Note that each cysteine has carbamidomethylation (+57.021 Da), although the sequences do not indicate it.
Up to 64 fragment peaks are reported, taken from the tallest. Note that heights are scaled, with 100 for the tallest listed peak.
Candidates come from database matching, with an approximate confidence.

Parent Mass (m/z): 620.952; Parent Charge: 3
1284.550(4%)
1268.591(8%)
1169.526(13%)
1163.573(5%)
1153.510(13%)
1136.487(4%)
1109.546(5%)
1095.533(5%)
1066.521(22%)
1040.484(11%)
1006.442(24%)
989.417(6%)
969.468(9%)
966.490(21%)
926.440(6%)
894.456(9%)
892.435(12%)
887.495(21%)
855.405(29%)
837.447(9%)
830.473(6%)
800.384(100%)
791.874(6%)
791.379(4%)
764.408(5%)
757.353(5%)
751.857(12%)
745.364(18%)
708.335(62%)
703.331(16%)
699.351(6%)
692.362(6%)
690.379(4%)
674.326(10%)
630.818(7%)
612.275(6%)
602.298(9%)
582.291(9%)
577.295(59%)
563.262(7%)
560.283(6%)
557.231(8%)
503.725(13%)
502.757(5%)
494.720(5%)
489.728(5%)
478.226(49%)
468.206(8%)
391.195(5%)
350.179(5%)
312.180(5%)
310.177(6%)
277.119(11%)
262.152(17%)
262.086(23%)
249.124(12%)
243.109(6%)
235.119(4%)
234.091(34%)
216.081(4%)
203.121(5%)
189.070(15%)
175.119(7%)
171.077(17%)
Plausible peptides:
  CTPPHVENAFMVSESR - 99%
Source protein: Complement component receptor 1-like protein (Cr1l, A0A9J7G080) | Organism: Cricetulus griseus | Neutral mass: 1859.834 Da
Annotated peaks: {"175.119": "y1", "262.152": "y2", "391.195": "y3", "478.226": "y4", "577.295": "y5", "708.335": "y6", "855.405": "y7", "926.440": "y8", "1040.484": "y9", "1169.526": "y10", "1268.591": "y11", "703.331": "y12++", "751.857": "y13++", "800.384": "y14++", "262.086": "b2", "468.206": "b8++", "1006.442": "b9", "503.725": "b9++", "1153.510": "b10", "1284.550": "b11", "791.379": "y14-H2O++", "791.874": "y14-NH3++", "989.417": "b9-NH3", "494.720": "b9-H2O++", "1136.487": "b10-NH3", "234.091": "a2", "235.119": "PH internal", "560.283": "PPHVE internal", "674.326": "PPHVEN internal"}
Probable co-eluting peptide: VKQDMPPPGGYGPIDYK/3 at m/z 621.31, with y2 310.177, b5 602.298, y6 692.362, b6 699.351, y9 969.468, y10 1066.521, y11 1163.573

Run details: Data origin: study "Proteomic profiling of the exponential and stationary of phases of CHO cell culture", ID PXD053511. Material from Cricetulus griseus was analysed. Experimental condition: strain: CHO-K1GS (non-antibody producing); material: cell pellet; medium: CD FortiCHO with 4 mM L-glutamine; treatment: cycloheximide before harvest; dose: 100 µg/ml for 5 min; time: 96 h (exponential phase). Proteins were digested with trypsin. Measured on Orbitrap Eclipse (HCD).